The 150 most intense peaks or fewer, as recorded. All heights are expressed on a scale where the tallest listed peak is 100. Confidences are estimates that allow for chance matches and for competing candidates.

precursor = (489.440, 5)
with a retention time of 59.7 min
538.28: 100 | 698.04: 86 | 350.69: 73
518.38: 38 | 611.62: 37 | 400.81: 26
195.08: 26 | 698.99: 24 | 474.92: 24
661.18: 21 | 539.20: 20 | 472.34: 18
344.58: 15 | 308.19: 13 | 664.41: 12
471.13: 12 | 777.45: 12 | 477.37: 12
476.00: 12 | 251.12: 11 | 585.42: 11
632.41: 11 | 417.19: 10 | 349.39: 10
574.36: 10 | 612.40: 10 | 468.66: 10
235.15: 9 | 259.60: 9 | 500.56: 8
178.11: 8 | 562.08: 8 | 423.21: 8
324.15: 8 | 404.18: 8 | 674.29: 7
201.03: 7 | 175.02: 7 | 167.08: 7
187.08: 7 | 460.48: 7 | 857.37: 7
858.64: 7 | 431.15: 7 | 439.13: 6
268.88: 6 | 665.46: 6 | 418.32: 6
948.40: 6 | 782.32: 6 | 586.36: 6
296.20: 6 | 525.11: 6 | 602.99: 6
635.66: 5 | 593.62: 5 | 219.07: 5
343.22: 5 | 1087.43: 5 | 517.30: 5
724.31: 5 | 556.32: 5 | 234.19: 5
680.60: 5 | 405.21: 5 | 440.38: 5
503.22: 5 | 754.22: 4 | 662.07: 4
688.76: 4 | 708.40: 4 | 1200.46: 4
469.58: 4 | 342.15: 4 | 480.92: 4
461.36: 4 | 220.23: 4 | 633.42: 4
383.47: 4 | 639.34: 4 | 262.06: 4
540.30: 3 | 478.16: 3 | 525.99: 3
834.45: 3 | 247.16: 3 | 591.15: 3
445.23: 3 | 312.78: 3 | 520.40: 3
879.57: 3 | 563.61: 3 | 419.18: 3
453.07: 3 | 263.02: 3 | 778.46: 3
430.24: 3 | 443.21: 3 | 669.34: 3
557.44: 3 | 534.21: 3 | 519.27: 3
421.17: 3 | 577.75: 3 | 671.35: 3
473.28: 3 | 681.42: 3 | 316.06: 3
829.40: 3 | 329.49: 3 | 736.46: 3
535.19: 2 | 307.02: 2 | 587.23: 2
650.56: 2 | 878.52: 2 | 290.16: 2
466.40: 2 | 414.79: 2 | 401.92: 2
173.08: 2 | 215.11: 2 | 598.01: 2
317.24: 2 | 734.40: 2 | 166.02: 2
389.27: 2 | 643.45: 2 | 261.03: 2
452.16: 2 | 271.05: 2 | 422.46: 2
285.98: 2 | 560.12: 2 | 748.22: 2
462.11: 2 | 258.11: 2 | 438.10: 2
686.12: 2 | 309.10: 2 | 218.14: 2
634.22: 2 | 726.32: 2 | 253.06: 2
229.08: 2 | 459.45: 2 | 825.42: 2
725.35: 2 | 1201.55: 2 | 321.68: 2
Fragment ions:
349.39	y3+ +MAK
585.42	y5+ +VH
611.62	y11++
661.18	y12++ +V
195.08	b2+ +GH
308.19	b3+ +I
423.21	b4+ +D
538.28	b5+ +D
724.31	b6+ +W
698.04	b12++
539.20	b5+ iso1
725.35	b6+ iso1
Candidates:
  GHIDDWHN(+0.98)FVGDIHTLVHMAK | favoured, 65%
  something else | outside chance, 35%

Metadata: Organism(s): Cutibacterium granulosum DSM 20700. Cleaved with trypsin. Spectra were acquired by CID fragmentation; the instrument was Orbitrap Fusion Lumos. Expect fragment mass errors of up to 0.5 m/z.